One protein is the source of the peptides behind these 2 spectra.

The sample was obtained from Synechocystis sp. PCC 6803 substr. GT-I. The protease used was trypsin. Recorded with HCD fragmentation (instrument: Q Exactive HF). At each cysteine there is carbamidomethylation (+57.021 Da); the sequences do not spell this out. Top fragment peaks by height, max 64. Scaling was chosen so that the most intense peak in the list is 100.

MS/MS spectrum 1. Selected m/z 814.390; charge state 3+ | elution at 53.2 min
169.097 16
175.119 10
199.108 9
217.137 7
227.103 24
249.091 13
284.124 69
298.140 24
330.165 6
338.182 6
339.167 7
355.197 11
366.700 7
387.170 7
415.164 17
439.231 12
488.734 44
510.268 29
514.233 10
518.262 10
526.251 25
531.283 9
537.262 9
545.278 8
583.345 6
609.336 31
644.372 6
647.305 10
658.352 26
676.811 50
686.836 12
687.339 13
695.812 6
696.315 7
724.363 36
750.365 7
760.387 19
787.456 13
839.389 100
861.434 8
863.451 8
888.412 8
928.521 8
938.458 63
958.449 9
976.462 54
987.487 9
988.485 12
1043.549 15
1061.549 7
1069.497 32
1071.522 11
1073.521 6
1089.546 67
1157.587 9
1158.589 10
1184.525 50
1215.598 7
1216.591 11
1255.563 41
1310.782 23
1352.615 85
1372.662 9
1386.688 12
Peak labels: 169.10 b3-H2O(2+); 175.12 y1; 199.11 a2; 227.10 b2; 284.12 internal PAD; 330.17 internal ITD; 338.18 y2; 355.20 b3; 415.16 internal PADM; 439.23 y3; 488.73 b8(2+); 510.27 y4; 514.23 internal PADMV; 518.26 b4; 526.25 y9-H2O(2+); 545.28 b9(2+); 609.34 y5; 647.31 b5; 676.81 y12(2+); 686.84 b12(2+); 687.34 b12(2+) 13C; 724.36 y6; 760.39 b6; 839.39 y7; 861.43 b7; 938.46 y8; 958.45 b8-H2O; 976.46 b8; 1061.55 a9; 1069.50 y9; 1089.55 b9; 1184.53 y10; 1255.56 y11; 1352.62 y12; 1372.66 b12
Top candidate: PEKYEITDIPADMVDDVATYR
ID confidence: very strong
Next best: none

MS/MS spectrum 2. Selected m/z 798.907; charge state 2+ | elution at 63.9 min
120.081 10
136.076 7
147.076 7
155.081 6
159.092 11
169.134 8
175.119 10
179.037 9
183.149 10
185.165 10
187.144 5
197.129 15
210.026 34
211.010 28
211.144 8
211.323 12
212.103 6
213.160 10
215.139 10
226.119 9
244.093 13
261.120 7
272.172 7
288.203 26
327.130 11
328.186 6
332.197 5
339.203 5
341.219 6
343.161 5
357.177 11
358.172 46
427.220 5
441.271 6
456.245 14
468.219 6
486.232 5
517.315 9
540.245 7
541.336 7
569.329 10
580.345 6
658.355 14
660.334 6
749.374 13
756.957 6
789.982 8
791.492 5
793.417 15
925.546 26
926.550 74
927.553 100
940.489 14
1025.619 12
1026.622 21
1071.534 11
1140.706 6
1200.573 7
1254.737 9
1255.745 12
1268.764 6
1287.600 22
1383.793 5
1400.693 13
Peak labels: 120.08 Imm-F; 136.08 Imm-Y; 169.13 a2; 175.12 y1; 197.13 b2; 288.20 y2; 427.22 internal PLSE; 749.37 y13(2+); 793.42 y7; 940.49 y8; 1071.53 y9; 1200.57 y10; 1287.60 y11; 1400.69 y12
Top candidate: VPLSEMFGYIGDLR
ID confidence: very strong
Next best: none

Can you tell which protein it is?
Elongation factor G 1 (fusA, P28371).

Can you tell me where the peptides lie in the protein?
PEKYEITDIPADMVDDVATYR (190-210), VPLSEMFGYIGDLR (644-657).

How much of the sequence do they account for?
Residue count: 35 covered of 695 total (5%).